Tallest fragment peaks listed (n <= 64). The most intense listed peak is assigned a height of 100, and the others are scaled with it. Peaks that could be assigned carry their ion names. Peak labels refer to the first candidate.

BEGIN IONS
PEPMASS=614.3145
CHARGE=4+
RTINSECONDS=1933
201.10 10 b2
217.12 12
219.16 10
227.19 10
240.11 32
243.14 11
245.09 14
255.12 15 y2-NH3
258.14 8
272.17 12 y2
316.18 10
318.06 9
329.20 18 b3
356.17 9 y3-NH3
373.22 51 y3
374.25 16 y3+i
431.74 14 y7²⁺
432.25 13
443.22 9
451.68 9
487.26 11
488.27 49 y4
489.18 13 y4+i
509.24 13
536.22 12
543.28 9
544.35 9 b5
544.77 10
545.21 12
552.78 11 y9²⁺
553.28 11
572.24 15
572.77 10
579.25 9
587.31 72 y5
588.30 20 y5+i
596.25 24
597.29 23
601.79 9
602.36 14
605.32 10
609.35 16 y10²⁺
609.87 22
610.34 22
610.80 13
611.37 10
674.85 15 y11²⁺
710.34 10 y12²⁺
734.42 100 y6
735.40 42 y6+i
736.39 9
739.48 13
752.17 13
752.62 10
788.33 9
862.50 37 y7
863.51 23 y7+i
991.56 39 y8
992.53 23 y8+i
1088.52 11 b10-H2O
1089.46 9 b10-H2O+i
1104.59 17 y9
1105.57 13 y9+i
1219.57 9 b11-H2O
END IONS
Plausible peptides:
  EAKKSFNDDAMLIEKFVDTPR	0.99
Elemental formula: C108H172N28O35S
Calculated monoisotopic mass: 2453.2261 Da
Intensity explained: 60%
Protein match: Methylcrotonoyl-CoA carboxylase subunit alpha, mitochondrial (MCCC1, Q96RQ3)
Protein's organism: Homo sapiens
Measured neutral mass: 2453.229 Da
Residues the ladder does not order: E1-A2, K4-S5, F6-D9, P20-R21

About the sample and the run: Taxonomy: Homo sapiens. Sample conditions: strain: HEK293A; material: cells; genotype: co-transfected NTD-RRP1B and CTD-PP1g split TurboID; treatment: biotin labeling; time: 4 h biotin labeling; extract: streptavidin affinity purification, on-bead digestion. Proteins were cut into peptides with trypsin. Spectra were acquired by HCD fragmentation; the instrument was LTQ Orbitrap. MS2 resolution: low (0.5 m/z tolerance).